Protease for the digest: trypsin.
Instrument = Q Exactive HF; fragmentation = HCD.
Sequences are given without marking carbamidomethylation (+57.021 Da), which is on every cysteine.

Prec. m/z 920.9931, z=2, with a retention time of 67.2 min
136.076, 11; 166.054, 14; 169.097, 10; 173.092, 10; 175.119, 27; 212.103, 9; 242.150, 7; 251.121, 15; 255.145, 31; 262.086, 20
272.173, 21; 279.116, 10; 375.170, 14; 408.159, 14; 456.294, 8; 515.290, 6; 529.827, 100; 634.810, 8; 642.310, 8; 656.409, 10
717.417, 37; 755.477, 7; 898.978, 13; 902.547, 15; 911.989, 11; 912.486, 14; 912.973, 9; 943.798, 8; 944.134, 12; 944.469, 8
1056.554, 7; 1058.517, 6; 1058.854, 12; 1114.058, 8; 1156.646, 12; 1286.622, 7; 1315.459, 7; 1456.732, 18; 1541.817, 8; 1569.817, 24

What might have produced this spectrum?
MFEFLDRFVTVALPR 0.99

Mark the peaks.
175.119,y1
272.173,y2
456.294,y4
656.409,y6
755.477,y7
902.547,y8
529.827,y9(2+)
717.417,y12(2+)
279.116,b2
408.159,b3
1286.622,b10
1456.732,b12
1569.817,b13
255.145,y2-17
1156.646,y10-17
634.810,b10-18(2+)
251.121,a2
1541.817,a13
911.989,p-18(2+)
912.486,p-17(2+)

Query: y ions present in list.
y1, y2, y4, y6, y7, y8, y9 and y12.

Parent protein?
Large ribosomal subunit protein uL5 (rplE, Q0K631), residues 97 to 111.

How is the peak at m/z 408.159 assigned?
That's b3 at m/z 408.159, in other words the first 3 residues (MFE), charge 1+.